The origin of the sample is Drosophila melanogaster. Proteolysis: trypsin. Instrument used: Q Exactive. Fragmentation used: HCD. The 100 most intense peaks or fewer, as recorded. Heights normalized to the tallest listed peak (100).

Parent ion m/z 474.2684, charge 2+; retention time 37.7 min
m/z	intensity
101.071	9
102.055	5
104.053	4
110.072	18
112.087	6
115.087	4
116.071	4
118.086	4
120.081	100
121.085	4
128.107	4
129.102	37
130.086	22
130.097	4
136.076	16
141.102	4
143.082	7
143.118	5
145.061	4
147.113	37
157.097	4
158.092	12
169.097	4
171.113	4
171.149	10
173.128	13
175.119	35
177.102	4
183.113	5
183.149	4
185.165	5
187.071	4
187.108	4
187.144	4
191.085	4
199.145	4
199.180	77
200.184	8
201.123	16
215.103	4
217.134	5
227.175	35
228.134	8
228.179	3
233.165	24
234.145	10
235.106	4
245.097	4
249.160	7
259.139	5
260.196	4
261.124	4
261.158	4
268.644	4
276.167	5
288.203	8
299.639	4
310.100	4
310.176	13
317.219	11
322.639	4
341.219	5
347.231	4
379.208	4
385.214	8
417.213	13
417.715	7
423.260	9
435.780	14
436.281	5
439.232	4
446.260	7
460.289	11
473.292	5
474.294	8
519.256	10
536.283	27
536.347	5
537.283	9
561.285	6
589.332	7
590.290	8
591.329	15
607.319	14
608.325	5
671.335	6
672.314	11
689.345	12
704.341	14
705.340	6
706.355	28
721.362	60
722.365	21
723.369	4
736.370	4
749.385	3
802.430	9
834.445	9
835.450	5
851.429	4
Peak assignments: {"199.180": "a2", "721.362": "y6", "175.119": "y1", "227.175": "b2", "536.283": "y4", "722.365": "y6 13C", "136.076": "imm(Y)", "607.319": "y5", "704.341": "y6-NH3", "158.092": "y1-NH3", "519.256": "y4-NH3", "834.445": "y7", "537.283": "y4 13C", "590.290": "y5-NH3", "200.184": "a2 13C", "112.087": "imm(R-NH3)", "705.340": "y6-NH3 13C", "341.219": "b3", "276.167": "y2", "835.450": "y7 13C", "259.139": "y2-NH3", "608.325": "y5 13C", "268.644": "y4++", "723.369": "y6 13C2", "439.232": "y3", "228.179": "b2 13C"}
Top hit: LLNAPYTR
Confidence in the match: firm, 99%
Modifications: none | Chemical formula: C43H70N12O12 | Calculated monoisotopic mass: 946.5236 Da | Error: -1.4 ppm | Intensity explained: 37% | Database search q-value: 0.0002 | Precursor neutral mass: 946.522 Da | Termini: one end was not made by the enzyme